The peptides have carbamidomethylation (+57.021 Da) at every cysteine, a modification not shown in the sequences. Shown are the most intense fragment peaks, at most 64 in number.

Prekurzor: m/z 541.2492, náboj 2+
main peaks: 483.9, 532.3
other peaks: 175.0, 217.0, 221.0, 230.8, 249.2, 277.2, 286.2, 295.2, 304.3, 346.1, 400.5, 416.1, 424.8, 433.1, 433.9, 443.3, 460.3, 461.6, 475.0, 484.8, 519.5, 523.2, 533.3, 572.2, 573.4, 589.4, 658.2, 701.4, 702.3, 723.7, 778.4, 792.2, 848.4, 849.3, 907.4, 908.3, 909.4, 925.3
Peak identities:
175.0 → y1
295.2 → y4^2+
304.3 → y2
346.1 → b3-18
443.3 → y3-17
460.3 → y3
483.9 → y7^2+
532.3 → precursor-18^2+
572.2 → y4-17
573.4 → y4-17 isotope
701.4 → y5-17
702.3 → y5-17 isotope
778.4 → b6
848.4 → y6-17
907.4 → b7
908.3 → b7 isotope
Match: DTFEERER (secure, 99%)
Molecular formula: C44H68N14O18
Monoisotopic mass: 1080.4836 Da
Precursor error: +0.2 ppm
Matched intensity: 72%
Bond coverage: 5 of 7

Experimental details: Source organism: Homo sapiens. The study asks how the paralogous pseudokinases NRBP1 and NRBP2 regulate LINE1 retrotransposition. Endogenous NRBP1/2 was immunoprecipitated from MCF-7 cells with an antibody recognising both proteins and compared with a normal rabbit IgG control, in three replicates, to define the interactome. Protein cleavage by trypsin. Low-resolution MS/MS; allow 0.5 m/z on fragment masses.